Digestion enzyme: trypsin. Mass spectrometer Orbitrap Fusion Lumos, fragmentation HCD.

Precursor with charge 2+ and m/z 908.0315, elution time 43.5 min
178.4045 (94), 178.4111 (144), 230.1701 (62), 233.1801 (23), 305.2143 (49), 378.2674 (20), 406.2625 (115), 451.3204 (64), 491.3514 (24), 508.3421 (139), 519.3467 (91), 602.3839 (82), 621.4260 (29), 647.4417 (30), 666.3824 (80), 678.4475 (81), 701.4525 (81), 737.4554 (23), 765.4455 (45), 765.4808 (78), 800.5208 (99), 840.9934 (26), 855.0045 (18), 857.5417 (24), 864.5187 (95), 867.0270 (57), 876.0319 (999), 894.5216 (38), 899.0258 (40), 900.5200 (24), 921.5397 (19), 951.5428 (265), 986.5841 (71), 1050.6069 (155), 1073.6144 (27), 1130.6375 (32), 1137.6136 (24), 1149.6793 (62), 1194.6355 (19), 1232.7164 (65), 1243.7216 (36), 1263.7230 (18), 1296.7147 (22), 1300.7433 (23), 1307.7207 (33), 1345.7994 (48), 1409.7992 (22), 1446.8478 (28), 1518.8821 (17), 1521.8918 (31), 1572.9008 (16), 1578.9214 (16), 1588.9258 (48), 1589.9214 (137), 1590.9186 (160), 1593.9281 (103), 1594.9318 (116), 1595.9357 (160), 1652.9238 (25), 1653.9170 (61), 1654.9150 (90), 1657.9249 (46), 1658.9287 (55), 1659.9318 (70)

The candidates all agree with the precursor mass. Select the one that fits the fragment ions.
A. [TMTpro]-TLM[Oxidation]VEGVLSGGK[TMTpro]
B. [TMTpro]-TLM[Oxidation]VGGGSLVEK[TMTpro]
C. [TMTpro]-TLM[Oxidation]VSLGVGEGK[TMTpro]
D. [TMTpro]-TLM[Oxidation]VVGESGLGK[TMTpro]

[TMTpro]-TLM[Oxidation]VVGESGLGK[TMTpro] (D).

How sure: 99%
Fragment matches: 876.0319 [precursor-CH4SO^2+] | 951.5428 [y7] | 1050.6069 [y8] | 508.3421 [y2] | 406.2625 [b1] | 800.5208 [b5-CH4SO] | 864.5187 [b5] | 519.3467 [b2] | 602.3839 [b3-CH4SO] | 701.4525 [b4-CH4SO] | 678.4475 [y4] | 666.3824 [b3] | 765.4808 [y5] | 986.5841 [b7-CH4SO] | 1232.7164 [y10-CH4SO] | 451.3204 [y1] | 1149.6793 [y9] | 305.2143 [tag ion] | 1345.7994 [y11-CH4SO] | 765.4455 [b4] | 899.0258 [precursor-H2O^2+] | 894.5216 [y6] | 1243.7216 [b10-CH4SO] | 1307.7207 [b10] | 1130.6375 [b9-CH4SO] | 621.4260 [y3] | 1073.6144 [b8-CH4SO] | 491.3514 [a2] | 1137.6136 [b8] | 857.5417 [b6-CH4SO] | 737.4554 [a4] | 1300.7433 [b11-CH4SO] | 1296.7147 [y10] | 1409.7992 [y11] | 378.2674 [a1] | 921.5397 [b6] | 1194.6355 [b9]